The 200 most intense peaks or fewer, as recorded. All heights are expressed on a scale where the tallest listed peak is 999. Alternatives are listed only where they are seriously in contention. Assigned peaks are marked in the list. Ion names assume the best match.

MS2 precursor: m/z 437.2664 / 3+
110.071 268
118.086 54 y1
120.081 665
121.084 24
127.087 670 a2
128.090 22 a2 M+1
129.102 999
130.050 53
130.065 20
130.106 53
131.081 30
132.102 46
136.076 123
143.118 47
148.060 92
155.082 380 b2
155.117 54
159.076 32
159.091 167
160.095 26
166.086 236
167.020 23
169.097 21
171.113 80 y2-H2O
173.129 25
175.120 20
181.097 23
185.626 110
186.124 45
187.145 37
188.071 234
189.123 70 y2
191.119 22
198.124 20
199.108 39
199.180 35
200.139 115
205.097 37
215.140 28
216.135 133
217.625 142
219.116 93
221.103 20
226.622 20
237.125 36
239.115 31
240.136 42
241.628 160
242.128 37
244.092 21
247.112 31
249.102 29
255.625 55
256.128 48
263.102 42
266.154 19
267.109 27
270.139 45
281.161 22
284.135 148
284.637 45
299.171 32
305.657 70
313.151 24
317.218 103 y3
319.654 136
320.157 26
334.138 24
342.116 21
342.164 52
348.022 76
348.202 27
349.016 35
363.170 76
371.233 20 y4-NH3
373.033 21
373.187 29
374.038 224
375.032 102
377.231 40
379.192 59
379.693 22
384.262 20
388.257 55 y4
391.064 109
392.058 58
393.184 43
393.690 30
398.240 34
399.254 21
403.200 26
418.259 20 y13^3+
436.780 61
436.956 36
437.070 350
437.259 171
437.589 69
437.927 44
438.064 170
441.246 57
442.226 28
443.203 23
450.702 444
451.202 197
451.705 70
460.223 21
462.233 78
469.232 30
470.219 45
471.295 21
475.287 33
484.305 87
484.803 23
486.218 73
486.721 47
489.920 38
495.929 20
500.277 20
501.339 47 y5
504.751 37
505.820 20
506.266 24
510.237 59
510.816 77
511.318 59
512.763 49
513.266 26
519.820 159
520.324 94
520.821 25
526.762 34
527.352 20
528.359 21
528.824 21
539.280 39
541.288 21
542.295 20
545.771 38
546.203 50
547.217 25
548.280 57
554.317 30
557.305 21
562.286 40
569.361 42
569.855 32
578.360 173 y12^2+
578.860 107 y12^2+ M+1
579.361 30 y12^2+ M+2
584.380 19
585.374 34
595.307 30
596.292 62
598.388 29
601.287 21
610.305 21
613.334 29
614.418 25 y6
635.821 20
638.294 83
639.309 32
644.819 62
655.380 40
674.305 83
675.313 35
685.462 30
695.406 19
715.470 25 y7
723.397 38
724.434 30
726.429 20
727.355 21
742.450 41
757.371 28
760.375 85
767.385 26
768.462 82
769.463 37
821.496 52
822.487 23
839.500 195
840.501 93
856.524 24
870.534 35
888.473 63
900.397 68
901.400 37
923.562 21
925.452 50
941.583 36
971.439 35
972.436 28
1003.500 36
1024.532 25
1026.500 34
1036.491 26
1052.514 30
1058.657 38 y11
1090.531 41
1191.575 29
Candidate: GPPGTGKTLLAKAV 99%
Elemental formula: C59H104N16O17
Mass error: +0.6 ppm
Bond coverage: 10 of 13
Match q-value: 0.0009
Observed mass: 1308.777 Da
Order not shown by the fragments: G4-K7
Another precursor seems to contribute: SKM(ox)VPTSDKGRFYAF/4 at m/z 438.22, with y1 166.086, b2 216.135, y2 237.125, b3 363.170, y6 760.375, y7 888.473, y8 1003.500, y9 1090.531, y10 1191.575

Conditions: Organisms in this study: Escherichia coli and Homo sapiens. The peptides were measured without protease digestion. MS2 spectra: HCD, acquired on Orbitrap Exploris 480.